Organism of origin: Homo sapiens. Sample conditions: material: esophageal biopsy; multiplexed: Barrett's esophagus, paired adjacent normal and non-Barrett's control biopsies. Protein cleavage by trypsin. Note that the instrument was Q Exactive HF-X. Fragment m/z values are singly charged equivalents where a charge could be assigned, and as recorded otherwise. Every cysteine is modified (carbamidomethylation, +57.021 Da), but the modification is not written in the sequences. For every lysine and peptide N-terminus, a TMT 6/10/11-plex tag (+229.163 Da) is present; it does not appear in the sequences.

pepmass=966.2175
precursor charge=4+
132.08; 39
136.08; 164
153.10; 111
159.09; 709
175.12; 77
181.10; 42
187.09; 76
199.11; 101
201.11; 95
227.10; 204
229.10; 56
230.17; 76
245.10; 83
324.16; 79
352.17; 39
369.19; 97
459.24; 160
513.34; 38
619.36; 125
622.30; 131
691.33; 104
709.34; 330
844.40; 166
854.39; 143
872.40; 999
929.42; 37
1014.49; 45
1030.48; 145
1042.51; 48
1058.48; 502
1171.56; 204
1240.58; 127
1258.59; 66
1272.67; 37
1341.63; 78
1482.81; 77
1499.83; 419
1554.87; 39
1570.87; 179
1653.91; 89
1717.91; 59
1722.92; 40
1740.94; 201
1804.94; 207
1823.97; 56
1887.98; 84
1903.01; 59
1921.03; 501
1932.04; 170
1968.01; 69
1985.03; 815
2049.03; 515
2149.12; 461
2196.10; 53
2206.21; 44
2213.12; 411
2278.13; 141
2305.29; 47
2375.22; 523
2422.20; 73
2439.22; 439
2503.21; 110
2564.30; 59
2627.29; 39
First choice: NDYSYWLSTPEPMPM[Oxidation]SM[Oxidation]APITGENIRPFISR [toss-up] or NDYSYWLSTPEPM[Oxidation]PMSM[Oxidation]APITGENIRPFISR [long shot] or NDYSYWLSTPEPM[Oxidation]PM[Oxidation]SMAPITGENIRPFISR [long shot]
Same sequence; the site is what is uncertain.
Protein: Collagen alpha-1(IV) chain (COL4A1, P02462)
Protein positions: 1517-1547
Annotation for the leading candidate: 175.12: y1, 619.36: y5, 1499.83: y13, 1570.87: y14, 1717.91: y15, 1804.94: y16, 2049.03: y18, 2503.21: y22, 459.24: b2, 622.30: b3, 709.34: b4, 872.40: b5, 1058.48: b6, 1171.56: b7, 1258.59: b8, 1272.67: y11-NH3, 1482.81: y13-NH3, 1653.91: y15-CH4SO, 1740.94: y16-CH4SO, 1887.98: y17-CH4SO, 1985.03: y18-CH4SO, 2213.12: y20-CH4SO, 2439.22: y22-CH4SO, 2627.29: y24-CH4SO, 691.33: b4-H2O, 854.39: b5-H2O, 1240.58: b8-H2O, 1341.63: b9-H2O, 844.40: a5, 1030.48: a6, 181.10: internal TP-H2O, 199.11: internal TP, 201.11: internal PM-CO, 227.10: internal PE, 229.10: internal PM, 245.10: internal PM[Oxidation], 324.16: internal PEP, 136.08: immonium Y, 159.09: immonium W, 230.17: intact tag